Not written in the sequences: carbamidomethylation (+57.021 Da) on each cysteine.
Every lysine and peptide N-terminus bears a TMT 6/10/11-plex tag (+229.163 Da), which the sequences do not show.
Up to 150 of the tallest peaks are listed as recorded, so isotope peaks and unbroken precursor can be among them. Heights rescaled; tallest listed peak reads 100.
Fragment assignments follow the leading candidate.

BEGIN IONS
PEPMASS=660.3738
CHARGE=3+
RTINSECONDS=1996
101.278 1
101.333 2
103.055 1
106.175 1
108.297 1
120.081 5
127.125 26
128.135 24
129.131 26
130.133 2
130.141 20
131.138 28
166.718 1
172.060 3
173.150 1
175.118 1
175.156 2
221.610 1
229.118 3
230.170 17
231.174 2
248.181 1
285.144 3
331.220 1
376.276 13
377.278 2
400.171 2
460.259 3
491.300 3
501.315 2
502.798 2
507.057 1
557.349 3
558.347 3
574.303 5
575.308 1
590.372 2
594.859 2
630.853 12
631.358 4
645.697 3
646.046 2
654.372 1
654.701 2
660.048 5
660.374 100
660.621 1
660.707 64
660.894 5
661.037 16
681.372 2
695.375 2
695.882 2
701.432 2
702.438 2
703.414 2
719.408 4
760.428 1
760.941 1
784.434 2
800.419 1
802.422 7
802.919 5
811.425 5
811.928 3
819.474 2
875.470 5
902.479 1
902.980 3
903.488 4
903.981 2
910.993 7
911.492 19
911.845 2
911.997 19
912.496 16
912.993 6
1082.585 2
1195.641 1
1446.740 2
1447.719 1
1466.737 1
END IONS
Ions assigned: [(376.276, "y1 +K"), (491.300, "y2 +D"), (590.372, "y3 +V"), (719.408, "y4 +E"), (1082.585, "y7 +LID(na)"), (703.414, "y10 2+ +PLI"), (760.428, "y11 2+ +N"), (331.220, "b1 +T"), (460.259, "b2 +E"), (574.303, "b3 +N"), (784.434, "b5 +PL"), (654.372, "precursor-H2O 3+"), (660.374, "precursor 3+"), (230.170, "cleaved tag"), (127.125, "reporter ion"), (128.135, "reporter ion"), (129.131, "reporter ion"), (130.133, "reporter ion"), (130.141, "reporter ion"), (131.138, "reporter ion"), (231.174, "cleaved tag M+1"), (377.278, "y1 M+1"), (575.308, "b3 M+1"), (654.701, "precursor-H2O 3+ M+1"), (660.707, "precursor 3+ M+1"), (661.037, "precursor 3+ M+2")]
Proposed peptide: TENPLILIDEVDK with a sodium ion in place of a proton (+21.982 Da) (unlocalised), probability 0.90
Protein match: Lon protease homolog, mitochondrial (LONP1, A0A1D5NYJ2); Location: 562-574; Precursor neutral mass: 1978.100 Da

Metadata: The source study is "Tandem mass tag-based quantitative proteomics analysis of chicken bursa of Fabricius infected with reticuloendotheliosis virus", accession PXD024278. Biological source: Gallus gallus. Recorded for this sample: strain: specific-pathogen-free chicken; material: bursa of Fabricius; fraction: 5. Digestion of the proteins employed trypsin. The peptide ions were fragmented by HCD; the mass spectrometer was Q Exactive Plus.